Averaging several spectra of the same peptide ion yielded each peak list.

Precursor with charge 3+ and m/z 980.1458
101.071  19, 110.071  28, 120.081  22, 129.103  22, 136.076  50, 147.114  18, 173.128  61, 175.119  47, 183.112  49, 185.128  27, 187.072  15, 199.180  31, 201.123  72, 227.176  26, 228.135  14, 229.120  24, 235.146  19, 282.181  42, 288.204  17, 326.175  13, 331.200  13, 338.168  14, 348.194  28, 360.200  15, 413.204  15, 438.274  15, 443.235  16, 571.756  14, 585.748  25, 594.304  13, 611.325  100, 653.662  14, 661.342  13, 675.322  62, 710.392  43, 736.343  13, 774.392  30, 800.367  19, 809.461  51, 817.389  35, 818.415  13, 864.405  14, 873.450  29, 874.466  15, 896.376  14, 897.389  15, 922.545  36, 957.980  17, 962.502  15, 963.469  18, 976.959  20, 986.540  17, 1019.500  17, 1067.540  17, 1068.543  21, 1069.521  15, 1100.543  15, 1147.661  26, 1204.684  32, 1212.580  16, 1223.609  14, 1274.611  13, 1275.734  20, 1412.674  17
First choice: VTVETTGIDSEITSQAGPQLVVPAM(+15.99)NAR + a potassium ion in place of a proton (+37.956 Da) (site open) (0.90)
Protein: Malate synthase G (glcB, P37330)
Position in protein: 98-125
Fragment assignments: 175.119 = y1 | 360.200 = y3 | 675.322 = y6 | 338.168 = y6(2+) | 774.392 = y7 | 873.450 = y8 | 986.540 = y9 | 1069.521 = y20(2+) | 201.123 = b2 | 443.235 = y4-CH4SO | 611.325 = y6-CH4SO | 710.392 = y7-CH4SO | 809.461 = y8-CH4SO | 922.545 = y9-CH4SO | 1147.661 = y11-CH4SO | 1204.684 = y12-CH4SO | 183.112 = b2-H2O | 282.181 = b3-H2O | 173.128 = a2 | 438.274 = int PQLV | 101.071 = Q immonium | 874.466 = y8 13C

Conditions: The specimen is from Escherichia coli. Fragmented using HCD.